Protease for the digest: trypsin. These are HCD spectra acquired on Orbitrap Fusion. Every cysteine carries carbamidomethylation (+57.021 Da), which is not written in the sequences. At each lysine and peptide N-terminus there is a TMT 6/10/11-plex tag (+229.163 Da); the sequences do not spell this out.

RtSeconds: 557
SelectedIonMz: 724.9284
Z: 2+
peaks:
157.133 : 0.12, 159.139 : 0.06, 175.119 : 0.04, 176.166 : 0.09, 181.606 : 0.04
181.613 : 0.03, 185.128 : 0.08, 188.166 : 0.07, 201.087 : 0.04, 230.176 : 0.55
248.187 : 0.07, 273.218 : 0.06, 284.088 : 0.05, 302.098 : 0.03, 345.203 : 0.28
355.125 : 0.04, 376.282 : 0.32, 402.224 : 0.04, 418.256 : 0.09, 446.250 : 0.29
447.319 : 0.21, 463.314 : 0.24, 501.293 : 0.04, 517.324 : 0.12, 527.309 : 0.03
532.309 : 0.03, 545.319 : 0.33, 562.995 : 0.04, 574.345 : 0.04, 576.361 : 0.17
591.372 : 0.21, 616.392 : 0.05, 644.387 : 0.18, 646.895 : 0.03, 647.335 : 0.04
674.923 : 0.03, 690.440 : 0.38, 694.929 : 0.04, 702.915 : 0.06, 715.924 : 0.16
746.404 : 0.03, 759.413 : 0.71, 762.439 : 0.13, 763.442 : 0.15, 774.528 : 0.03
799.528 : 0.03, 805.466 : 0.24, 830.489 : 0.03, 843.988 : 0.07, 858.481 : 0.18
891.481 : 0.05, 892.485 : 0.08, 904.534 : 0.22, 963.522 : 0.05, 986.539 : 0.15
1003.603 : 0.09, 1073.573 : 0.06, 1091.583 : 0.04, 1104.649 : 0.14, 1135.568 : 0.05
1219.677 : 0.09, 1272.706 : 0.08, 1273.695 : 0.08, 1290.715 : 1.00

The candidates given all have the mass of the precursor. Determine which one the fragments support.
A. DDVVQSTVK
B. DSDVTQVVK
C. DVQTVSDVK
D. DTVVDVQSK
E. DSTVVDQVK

D, DTVVDVQSK. For the b and y ions, the match counts are 4 for A, 4 for B, 4 for C, 16 for D and 4 for E.

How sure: 99%
Fragment matches:
376.282	y1
463.314	y2
591.372	y3
690.440	y4
805.466	y5
904.534	y6
1003.603	y7
1104.649	y8
345.203	b1
446.250	b2
545.319	b3
644.387	b4
759.413	b5
858.481	b6
986.539	b7
1073.573	b8
574.345	y3-NH3
527.309	b3-H2O
418.256	a2
517.324	a3
616.392	a4
830.489	a6
715.924	precursor-H2O(2+)